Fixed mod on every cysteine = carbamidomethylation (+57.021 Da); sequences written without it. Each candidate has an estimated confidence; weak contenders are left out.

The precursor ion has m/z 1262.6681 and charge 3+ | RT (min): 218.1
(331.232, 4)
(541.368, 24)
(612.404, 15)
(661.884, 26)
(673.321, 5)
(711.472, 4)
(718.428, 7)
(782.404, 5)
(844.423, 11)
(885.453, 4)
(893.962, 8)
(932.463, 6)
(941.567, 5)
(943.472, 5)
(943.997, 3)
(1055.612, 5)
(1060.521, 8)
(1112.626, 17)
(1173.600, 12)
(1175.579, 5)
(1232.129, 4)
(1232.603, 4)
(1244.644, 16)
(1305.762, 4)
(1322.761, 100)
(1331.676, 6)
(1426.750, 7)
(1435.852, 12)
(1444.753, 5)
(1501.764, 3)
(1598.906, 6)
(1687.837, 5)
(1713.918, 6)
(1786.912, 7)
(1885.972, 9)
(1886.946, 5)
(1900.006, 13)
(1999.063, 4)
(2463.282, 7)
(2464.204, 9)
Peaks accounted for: no ion series assigned
Proposed peptides: unassigned

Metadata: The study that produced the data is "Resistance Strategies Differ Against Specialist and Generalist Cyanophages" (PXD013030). Recorded for this sample: organism: Synechococcus; treatment: cyanophage infection. Cleavage enzyme: trypsin. Instrument: Q Exactive; fragmentation: HCD.